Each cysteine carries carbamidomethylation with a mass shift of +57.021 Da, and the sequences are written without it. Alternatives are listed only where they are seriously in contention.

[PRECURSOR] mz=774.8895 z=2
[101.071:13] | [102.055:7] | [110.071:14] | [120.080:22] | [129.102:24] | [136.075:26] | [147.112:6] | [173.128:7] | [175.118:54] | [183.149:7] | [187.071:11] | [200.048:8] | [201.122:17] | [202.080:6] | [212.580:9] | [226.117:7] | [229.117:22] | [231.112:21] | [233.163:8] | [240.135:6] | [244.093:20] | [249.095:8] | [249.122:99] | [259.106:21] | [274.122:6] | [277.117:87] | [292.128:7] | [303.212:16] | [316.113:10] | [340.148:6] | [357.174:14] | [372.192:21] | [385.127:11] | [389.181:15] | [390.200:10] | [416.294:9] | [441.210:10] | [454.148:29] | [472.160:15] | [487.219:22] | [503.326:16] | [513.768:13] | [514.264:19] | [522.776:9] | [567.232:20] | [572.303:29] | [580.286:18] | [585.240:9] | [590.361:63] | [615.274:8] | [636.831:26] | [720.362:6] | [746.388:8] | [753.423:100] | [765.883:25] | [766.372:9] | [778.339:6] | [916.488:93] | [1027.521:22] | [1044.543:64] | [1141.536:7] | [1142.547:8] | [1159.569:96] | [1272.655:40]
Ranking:
1) EFLDQYYSSIKR 0.99
Modified residues: none; Theoretical neutral mass: 1547.7620 Da; Explained intensity: 78%; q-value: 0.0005; Stretches of unproven order: E1-F2
Annotated peaks: 753.423 is y6 | 249.122 is a2 | 1159.569 is y9 | 916.488 is y7 | 277.117 is b2 | 1044.543 is y8 | 590.361 is y5 | 175.118 is y1 | 1272.655 is y10 | 136.075 is imm(Y) | 636.831 is y10++ | 765.883 is prec-H2O++ | 487.219 is b4-H2O | 1027.521 is y8-NH3 | 229.117 is internal LD | 120.080 is imm(F) | 259.106 is b2-H2O | 372.192 is b3-H2O | 244.093 is internal DQ | 514.264 is y8-NH3++ | 580.286 is y9++ | 201.122 is internal SI | 503.326 is y4 | 303.212 is y2 | 357.174 is internal LDQ | 513.768 is y8-H2O++ | 101.071 is imm(Q) | 390.200 is b3 | 522.776 is y8++ | 766.372 is prec-NH3++ | 416.294 is y3 | 1142.547 is y9-NH3 | 615.274 is b5-H2O | 173.128 is internal SI-CO | 102.055 is a1 | 292.128 is internal QY | 778.339 is b6-H2O

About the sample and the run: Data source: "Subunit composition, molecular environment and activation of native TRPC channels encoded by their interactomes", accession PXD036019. Species listed for the study: Mus musculus and Rattus norvegicus. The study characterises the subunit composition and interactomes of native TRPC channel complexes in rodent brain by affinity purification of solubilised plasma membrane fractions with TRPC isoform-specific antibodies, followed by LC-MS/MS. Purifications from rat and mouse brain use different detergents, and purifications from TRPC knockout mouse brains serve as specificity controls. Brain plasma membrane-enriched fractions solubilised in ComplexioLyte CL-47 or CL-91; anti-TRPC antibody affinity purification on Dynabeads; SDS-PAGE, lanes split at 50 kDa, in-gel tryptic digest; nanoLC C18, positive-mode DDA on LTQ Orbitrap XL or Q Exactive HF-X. Recorded for this sample: material: brain plasma membrane-enriched fraction; genotype: TRPC1 knockout; treatment: affinity purification with anti-TRPC1 antibodies (1A+1B); extract: solubilised in ComplexioLyte CL-91. The digest was prepared with trypsin.